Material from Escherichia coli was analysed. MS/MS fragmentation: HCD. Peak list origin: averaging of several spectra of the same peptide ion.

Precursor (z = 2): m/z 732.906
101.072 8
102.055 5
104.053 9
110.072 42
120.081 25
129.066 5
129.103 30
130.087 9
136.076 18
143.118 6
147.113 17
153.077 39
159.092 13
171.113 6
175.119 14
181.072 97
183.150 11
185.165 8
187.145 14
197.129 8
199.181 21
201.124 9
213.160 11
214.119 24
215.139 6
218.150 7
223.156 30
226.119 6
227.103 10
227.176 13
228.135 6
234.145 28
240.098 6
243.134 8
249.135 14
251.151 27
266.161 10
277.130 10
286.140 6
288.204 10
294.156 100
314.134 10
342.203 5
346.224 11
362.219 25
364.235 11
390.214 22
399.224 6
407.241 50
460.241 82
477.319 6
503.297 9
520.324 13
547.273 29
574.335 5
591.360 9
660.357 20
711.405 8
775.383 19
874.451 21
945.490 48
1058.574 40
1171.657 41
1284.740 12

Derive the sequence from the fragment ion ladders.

Neutral precursor mass: 1463.797 Da, from m/z 732.906 at charge 2+.

With water plus a proton (19.018) as the starting point, the y ladder from the C-terminus reads:
y1 147.113: +128.095 = K
y2 234.145: +87.032 = S
y4 460.241: +226.096 = a mass that would fit E + P
y5 547.273: +87.032 = S
y6 660.357: +113.084 = L/I
y7 775.383: +115.026 = D
y8 874.451: +99.068 = V
y9 945.490: +71.039 = A
y10 1058.574: +113.084 = L/I
y11 1171.657: +113.083 = L/I
y12 1284.740: +113.083 = L/I
Going from the last y ion to the whole peptide (MH+): 180.06 = H with the terminal +43.01

With a proton (1.007) as the starting point, the b ladder from the N-terminus reads:
b1 181.072: +180.065 = H with the terminal +43.01
b2 294.156: +113.084 = L/I
b3 407.241: +113.085 = L/I
b4 520.324: +113.083 = L/I
b5 591.360: +71.036 = A

These singly charged ions give only part of the sequence: [Carbamyl]-HLLLAVDLS[226.096 Da]SK. Any L could be I.

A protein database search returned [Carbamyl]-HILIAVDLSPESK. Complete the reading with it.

- PE: calculated 226.095, observed 226.096
Whole peptide: calculated 1463.798 Da, measured 1463.797.

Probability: 99%
Fragment assignments: 102.055 E immonium | 110.072 H immonium | 129.103 y1-H2O | 130.087 y1-NH3 | 143.118 int. AV-CO | 147.113 y1 | 153.077 a1 | 171.113 int. AV | 181.072 b1 | 199.181 int. IL-CO | 201.124 int. LS | 227.103 int. PE | 227.176 int. IL | 234.145 y2 | 266.161 a2 | 286.140 int. AVD | 294.156 b2 | 314.134 int. SPE | 399.224 int. IAVD | 407.241 b3 | 460.241 y4 | 520.324 b4 | 547.273 y5 | 591.360 b5 | 660.357 y6 | 775.383 y7 | 874.451 y8 | 945.490 y9 | 1058.574 y10 | 1171.657 y11 | 1284.740 y12